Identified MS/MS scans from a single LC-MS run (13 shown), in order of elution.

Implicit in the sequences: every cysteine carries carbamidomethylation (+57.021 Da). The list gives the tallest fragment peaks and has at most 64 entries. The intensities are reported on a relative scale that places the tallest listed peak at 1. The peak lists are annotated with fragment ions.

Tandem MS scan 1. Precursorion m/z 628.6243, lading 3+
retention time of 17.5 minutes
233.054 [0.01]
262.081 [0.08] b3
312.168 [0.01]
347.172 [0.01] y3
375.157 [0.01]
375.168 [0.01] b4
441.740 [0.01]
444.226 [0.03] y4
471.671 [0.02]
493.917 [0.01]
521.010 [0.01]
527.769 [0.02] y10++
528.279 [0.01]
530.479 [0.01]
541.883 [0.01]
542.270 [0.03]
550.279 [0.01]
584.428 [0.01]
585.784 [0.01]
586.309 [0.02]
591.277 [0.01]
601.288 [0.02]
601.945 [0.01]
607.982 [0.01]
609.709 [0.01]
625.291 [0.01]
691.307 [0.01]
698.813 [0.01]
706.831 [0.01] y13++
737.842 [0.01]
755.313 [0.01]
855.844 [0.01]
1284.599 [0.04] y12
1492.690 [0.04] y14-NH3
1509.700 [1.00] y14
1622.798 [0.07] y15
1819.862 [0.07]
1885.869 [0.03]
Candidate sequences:
* GGM(+15.99)LPQDDTAPGQRPGDR - probable
Backbone bonds with an ion: 7 of 17 | Stretches of unproven order: G1-M3, T9-R14, G16-R18

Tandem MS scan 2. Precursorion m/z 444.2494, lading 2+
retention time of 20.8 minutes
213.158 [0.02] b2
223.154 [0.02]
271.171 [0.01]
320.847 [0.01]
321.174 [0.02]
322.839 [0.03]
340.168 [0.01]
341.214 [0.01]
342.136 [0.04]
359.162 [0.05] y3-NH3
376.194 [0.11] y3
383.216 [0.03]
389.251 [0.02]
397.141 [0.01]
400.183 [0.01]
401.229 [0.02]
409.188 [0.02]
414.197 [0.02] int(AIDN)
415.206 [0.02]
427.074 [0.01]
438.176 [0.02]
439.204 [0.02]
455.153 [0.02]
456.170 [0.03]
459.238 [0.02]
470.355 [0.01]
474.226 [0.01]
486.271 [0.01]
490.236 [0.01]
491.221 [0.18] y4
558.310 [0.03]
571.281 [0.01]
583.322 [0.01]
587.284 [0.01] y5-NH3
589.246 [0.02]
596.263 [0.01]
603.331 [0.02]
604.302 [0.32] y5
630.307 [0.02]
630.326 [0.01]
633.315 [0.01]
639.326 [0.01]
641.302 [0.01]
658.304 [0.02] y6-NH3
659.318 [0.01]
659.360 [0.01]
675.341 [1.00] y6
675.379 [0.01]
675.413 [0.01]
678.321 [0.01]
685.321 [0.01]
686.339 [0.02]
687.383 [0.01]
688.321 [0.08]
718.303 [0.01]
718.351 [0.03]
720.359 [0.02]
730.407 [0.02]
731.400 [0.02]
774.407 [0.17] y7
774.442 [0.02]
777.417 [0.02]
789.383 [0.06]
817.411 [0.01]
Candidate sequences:
* LVAIDNSR - secure
Backbone bonds with an ion: 5 of 7 | Stretches of unproven order: N6-R8

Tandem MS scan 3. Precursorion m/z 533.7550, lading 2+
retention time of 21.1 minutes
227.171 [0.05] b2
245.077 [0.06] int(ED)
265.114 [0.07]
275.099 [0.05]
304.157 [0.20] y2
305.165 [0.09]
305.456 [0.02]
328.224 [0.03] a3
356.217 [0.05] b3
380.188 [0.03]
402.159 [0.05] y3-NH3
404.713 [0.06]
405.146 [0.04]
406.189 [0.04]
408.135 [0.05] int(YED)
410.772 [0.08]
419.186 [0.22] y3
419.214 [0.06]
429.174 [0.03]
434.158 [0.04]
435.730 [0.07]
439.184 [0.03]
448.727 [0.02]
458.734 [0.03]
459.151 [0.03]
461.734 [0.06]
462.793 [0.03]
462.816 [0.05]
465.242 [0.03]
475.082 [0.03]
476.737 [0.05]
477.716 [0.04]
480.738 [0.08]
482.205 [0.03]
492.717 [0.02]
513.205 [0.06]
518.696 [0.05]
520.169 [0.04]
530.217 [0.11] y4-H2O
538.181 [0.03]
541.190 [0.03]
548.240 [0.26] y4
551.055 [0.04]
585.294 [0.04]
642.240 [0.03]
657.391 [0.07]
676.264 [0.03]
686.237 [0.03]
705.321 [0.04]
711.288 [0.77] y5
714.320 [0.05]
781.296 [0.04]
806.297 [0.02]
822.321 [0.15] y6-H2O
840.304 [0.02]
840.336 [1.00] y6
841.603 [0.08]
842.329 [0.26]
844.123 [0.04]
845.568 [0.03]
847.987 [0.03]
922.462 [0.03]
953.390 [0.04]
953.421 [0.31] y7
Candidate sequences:
* LIEYEDER - secure
Backbone bonds with an ion: 6 of 7 | Stretches of unproven order: E7-R8

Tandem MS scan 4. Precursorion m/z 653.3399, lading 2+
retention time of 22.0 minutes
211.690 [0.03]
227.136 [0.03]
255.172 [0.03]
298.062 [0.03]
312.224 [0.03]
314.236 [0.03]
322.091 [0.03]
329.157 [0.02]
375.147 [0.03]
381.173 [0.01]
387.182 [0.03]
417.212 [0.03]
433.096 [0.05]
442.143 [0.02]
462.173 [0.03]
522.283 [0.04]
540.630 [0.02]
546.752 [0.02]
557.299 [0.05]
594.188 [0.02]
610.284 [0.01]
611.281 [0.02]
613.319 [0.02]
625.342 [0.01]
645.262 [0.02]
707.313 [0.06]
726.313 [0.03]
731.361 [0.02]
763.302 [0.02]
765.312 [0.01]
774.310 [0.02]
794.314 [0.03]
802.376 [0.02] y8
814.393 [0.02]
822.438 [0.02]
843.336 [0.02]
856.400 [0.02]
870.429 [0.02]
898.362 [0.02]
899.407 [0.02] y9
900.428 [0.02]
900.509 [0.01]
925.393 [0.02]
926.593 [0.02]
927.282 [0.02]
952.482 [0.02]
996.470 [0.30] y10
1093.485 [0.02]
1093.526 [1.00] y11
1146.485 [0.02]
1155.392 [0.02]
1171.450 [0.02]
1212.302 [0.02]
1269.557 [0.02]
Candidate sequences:
* LVPPPADSAAPDR - probable
Backbone bonds with an ion: 4 of 12 | Stretches of unproven order: L1-V2, A6-R13

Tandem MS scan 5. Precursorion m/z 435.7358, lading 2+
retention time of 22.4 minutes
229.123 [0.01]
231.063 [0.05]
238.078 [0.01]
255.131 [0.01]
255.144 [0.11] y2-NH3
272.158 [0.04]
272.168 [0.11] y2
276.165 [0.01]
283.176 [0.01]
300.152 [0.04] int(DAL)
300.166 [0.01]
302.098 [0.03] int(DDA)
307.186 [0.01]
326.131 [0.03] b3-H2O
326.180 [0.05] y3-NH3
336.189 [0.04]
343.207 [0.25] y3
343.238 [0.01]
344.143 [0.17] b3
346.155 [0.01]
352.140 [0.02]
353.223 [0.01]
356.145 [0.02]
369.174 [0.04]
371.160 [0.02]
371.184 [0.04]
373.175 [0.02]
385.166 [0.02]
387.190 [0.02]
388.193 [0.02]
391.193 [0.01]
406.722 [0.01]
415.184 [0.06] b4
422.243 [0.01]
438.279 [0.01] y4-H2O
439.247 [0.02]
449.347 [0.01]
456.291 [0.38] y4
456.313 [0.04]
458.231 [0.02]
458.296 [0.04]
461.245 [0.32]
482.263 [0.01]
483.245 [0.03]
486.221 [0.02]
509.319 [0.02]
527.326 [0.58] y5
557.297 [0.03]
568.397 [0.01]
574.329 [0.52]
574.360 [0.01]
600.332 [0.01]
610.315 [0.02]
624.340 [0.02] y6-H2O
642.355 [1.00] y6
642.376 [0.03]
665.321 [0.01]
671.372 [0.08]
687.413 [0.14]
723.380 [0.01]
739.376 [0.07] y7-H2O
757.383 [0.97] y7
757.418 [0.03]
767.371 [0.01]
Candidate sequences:
* LDDALAPR - secure
Backbone bonds with an ion: 6 of 7 | Stretches of unproven order: P7-R8

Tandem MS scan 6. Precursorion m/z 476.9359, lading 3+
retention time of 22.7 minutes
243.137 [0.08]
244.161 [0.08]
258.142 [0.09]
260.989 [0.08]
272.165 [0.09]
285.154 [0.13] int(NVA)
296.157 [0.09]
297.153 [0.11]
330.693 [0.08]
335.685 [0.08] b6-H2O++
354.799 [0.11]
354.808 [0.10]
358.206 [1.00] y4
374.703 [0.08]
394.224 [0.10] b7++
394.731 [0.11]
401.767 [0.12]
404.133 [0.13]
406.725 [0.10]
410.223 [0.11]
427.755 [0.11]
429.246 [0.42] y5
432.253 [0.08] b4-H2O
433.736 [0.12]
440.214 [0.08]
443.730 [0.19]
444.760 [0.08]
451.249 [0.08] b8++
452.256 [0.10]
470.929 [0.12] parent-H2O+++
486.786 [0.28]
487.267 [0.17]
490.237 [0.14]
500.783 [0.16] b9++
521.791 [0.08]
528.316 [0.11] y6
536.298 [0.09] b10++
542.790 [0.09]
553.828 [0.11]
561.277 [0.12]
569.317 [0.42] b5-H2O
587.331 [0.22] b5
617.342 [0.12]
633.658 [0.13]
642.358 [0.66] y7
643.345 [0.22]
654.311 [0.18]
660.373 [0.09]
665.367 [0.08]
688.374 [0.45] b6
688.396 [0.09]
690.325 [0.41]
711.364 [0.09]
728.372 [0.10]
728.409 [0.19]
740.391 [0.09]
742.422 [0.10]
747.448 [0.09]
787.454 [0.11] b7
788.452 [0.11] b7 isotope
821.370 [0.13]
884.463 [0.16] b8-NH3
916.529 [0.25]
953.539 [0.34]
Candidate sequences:
* (-17.03)-QPLKHTVNVAPGGK - probable
Backbone bonds with an ion: 6 of 13 | Stretches of unproven order: Q1-H5, P11-K14

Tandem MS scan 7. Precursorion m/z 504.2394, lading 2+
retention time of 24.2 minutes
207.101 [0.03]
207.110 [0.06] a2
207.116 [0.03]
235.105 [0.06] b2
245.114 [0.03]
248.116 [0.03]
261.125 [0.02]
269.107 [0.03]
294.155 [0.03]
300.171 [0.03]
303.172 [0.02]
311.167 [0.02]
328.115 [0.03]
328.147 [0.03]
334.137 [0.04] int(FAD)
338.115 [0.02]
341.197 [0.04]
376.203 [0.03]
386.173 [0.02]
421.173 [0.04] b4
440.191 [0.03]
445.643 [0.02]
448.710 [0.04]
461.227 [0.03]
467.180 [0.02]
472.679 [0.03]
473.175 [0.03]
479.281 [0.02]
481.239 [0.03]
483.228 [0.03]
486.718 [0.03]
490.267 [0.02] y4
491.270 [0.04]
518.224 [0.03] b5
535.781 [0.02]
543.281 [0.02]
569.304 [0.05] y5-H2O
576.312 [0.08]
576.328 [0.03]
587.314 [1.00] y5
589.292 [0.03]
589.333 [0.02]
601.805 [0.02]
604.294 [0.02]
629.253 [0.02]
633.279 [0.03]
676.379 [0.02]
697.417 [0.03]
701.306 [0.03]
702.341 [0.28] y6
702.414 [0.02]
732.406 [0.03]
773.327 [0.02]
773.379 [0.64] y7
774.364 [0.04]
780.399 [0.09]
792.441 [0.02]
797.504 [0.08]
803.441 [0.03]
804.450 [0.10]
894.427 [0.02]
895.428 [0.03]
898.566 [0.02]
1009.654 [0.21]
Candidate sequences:
* SFADPSLDR - secure
Backbone bonds with an ion: 4 of 8 | Stretches of unproven order: S1-F2, S6-R9

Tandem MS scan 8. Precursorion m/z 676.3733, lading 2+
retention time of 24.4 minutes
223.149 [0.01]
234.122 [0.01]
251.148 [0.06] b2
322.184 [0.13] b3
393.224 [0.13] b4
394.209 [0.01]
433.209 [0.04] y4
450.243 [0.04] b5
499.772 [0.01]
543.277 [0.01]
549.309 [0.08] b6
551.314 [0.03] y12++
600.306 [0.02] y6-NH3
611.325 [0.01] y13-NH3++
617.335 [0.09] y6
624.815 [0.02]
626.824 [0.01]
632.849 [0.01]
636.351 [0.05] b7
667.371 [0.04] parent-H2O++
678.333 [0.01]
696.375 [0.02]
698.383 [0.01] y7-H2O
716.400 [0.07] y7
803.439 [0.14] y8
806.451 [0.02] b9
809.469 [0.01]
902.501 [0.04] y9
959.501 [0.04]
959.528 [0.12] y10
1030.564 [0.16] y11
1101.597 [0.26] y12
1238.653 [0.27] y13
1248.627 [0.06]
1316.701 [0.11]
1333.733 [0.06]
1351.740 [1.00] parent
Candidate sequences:
* LHAAGVSVAINGSR - secure
Backbone bonds with an ion: 10 of 13 | Stretches of unproven order: N11-R14

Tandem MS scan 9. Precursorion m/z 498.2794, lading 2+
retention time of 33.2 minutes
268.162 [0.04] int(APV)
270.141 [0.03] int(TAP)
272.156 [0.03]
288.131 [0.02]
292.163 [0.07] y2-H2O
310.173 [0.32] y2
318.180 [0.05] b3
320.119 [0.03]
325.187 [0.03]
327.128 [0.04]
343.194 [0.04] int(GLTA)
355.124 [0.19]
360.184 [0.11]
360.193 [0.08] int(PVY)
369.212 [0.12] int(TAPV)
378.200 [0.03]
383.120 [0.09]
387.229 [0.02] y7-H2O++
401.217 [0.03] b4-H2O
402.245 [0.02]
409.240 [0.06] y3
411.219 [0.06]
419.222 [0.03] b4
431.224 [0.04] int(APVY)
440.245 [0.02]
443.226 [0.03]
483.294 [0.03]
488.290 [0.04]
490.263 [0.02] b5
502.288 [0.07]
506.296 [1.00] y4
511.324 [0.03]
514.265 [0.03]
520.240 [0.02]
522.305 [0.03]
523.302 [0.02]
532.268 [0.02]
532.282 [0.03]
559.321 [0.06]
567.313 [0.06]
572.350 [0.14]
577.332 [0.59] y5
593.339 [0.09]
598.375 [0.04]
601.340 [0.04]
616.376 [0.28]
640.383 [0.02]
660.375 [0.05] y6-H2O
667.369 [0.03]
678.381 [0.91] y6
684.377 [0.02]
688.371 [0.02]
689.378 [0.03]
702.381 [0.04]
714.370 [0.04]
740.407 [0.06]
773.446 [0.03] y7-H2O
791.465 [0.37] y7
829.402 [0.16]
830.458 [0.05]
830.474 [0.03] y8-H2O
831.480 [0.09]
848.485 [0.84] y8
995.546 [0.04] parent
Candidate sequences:
* FGLTAPVYK - secure
Backbone bonds with an ion: 7 of 8 | Stretches of unproven order: Y8-K9

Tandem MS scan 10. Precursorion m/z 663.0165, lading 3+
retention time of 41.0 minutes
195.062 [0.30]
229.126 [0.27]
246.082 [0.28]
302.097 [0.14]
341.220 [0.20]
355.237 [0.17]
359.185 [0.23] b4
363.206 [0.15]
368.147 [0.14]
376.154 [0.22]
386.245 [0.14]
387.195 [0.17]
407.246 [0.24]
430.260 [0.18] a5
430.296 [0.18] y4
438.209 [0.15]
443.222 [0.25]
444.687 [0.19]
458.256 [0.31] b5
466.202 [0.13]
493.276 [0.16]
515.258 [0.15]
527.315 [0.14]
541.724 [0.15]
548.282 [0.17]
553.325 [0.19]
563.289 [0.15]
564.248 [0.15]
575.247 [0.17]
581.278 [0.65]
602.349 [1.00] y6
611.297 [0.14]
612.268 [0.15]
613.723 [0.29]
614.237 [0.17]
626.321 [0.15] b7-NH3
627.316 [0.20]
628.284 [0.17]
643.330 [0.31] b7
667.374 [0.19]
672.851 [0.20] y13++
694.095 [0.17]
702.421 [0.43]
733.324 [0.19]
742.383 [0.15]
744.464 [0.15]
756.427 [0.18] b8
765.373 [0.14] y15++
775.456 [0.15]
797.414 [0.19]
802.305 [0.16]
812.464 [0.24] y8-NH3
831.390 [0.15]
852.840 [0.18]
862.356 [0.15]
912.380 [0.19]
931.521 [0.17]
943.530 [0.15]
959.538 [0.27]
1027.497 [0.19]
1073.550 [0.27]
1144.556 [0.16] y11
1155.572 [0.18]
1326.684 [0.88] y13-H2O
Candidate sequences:
* ASTVVANLSDAEQVDGLVAK - probable
Backbone bonds with an ion: 7 of 19 | Stretches of unproven order: A1-V4, A6-N7, D10-V14, D15-G16, L17-K20

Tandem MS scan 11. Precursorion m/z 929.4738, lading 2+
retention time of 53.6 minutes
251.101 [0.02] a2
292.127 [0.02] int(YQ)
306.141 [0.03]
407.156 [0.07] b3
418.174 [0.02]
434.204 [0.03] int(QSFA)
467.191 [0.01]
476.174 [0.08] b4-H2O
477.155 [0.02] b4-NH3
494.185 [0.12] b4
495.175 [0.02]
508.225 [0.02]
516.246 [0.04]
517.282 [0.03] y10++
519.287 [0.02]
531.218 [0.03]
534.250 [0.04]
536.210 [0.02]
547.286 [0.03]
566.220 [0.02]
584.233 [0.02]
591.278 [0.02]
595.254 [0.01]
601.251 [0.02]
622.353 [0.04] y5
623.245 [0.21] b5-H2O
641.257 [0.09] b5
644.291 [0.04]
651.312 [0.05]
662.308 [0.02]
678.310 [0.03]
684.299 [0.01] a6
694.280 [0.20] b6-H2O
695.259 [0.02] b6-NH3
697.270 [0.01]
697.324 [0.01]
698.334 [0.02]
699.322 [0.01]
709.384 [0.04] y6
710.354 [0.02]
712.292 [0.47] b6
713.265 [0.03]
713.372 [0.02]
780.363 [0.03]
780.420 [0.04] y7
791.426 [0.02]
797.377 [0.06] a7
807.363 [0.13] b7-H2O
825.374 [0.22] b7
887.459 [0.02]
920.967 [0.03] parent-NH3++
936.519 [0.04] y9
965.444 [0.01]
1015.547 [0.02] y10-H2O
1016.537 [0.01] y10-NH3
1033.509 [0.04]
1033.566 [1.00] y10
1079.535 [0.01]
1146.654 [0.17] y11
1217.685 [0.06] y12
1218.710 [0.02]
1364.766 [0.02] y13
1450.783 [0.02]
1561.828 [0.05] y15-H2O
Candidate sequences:
* DYQSFAIPGVASTFNLK - secure
Backbone bonds with an ion: 9 of 16 | Stretches of unproven order: D1-Q3, G9-V10, T13-K17

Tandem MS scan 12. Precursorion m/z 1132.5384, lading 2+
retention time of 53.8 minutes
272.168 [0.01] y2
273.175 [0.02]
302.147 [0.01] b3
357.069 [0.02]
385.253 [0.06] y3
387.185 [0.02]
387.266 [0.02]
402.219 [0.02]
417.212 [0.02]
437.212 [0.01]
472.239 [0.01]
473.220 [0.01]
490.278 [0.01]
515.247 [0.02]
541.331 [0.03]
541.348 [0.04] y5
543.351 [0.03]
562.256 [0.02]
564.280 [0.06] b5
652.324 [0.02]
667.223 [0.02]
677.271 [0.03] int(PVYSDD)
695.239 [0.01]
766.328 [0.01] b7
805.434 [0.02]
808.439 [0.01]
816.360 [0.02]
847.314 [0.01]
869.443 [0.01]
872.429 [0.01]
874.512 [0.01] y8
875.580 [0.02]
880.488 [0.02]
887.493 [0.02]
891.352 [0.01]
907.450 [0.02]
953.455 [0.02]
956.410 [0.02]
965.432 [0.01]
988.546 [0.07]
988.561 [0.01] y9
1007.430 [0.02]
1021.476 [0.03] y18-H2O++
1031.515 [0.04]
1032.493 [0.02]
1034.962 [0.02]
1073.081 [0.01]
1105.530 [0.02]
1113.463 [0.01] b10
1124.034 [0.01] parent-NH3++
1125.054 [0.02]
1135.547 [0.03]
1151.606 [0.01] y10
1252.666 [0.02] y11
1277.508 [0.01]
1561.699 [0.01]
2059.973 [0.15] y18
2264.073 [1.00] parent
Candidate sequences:
* GFPVYSDDMTYNGLYGVLPR - secure
Backbone bonds with an ion: 11 of 19 | Stretches of unproven order: G1-F2, V4-Y5, S6-D7, D8-M9, G13-Y15, G16-V17, P19-R20

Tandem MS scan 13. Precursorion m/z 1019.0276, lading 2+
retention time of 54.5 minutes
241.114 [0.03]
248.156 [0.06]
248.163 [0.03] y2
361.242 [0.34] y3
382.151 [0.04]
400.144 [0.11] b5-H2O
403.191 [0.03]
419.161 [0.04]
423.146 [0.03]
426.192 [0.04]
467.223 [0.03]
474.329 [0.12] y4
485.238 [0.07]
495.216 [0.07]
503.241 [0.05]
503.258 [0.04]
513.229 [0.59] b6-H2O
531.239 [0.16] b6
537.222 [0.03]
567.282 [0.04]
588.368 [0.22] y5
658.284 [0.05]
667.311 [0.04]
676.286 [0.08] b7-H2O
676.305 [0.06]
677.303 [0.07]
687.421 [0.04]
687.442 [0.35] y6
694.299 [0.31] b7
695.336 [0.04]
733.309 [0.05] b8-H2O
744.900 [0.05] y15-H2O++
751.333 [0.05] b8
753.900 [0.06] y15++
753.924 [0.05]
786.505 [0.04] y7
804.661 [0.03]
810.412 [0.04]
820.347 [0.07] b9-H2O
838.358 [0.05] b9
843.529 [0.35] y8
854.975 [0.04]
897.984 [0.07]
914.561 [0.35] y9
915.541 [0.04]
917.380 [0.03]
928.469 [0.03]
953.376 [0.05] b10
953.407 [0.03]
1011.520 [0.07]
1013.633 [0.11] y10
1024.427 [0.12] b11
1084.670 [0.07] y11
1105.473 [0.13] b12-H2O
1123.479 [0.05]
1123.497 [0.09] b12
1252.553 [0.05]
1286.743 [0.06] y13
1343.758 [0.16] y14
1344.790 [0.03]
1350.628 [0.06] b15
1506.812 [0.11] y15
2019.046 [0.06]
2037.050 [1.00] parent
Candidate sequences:
* DGASSIYGSDAVAGVVNIITK - secure
Backbone bonds with an ion: 14 of 20 | Stretches of unproven order: D1-I6, T20-K21

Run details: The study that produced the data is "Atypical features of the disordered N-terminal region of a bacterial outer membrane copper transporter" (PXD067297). Taxon: Caulobacter vibrioides NA1000. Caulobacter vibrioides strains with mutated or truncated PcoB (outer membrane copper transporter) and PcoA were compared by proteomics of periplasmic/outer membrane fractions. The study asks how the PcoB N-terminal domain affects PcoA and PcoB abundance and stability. Recorded for this sample: strain: NA1000; medium: PYE. Digestion protease: trypsin. The instrument used was timsTOF Pro.